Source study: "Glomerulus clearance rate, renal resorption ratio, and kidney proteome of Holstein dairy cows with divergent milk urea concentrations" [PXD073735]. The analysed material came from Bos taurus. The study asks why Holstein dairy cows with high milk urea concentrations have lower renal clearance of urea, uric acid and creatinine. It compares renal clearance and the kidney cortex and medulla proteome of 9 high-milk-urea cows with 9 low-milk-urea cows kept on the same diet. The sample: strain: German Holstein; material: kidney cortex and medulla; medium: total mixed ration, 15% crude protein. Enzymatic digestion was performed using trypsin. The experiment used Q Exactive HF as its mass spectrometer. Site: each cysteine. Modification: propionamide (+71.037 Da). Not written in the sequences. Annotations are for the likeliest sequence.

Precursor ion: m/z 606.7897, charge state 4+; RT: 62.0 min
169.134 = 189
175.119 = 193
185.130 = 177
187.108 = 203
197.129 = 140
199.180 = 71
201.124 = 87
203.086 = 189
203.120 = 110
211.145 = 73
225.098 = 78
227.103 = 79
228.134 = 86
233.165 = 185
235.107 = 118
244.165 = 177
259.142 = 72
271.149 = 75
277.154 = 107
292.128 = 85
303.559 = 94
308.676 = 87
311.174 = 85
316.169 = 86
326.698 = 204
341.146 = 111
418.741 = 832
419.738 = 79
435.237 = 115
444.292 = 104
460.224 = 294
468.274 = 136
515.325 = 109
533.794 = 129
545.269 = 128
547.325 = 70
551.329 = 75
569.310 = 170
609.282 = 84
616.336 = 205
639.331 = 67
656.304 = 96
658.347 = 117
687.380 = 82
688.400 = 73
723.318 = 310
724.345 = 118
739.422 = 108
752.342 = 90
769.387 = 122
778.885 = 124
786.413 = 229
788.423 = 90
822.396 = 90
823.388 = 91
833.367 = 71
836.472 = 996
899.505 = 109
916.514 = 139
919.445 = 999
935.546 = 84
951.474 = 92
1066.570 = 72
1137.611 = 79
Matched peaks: 175.119 [y1 +R]; 444.292 [y4 +VVA]; 515.325 [y5 +A]; 326.698 [y6^2+ +H]; 739.422 [y7 +S]; 836.472 [y8 +P]; 418.741 [y8^2+]; 935.546 [y9 +V]; 468.274 [y9^2+]; 1066.570 [y10 +M]; 533.794 [y10^2+]; 1137.611 [y11 +A]; 569.310 [y11^2+]; 187.108 [b2 +SV]; 316.169 [int. LAM]
Assignment: SVDDYQECYLAMVPSHAVVAR
Estimated confidence: 99%
Also possible: nothing close
Formula: C105H162N28O34S2
Source protein: Serotransferrin (TF, Q29443)
Precursor neutral mass: 2423.130 Da
Order taken from the database: S1-V2, D3-L10, V18-A20
Apparently also in the isolation window: LGPNYLQIPVNCPYR [z=3] - 435.237 [y3]; 545.269 [b5]; 609.282 [y4]; 723.318 [y5]; 786.413 [b7]; 822.396 [y6]; 919.445 [y7]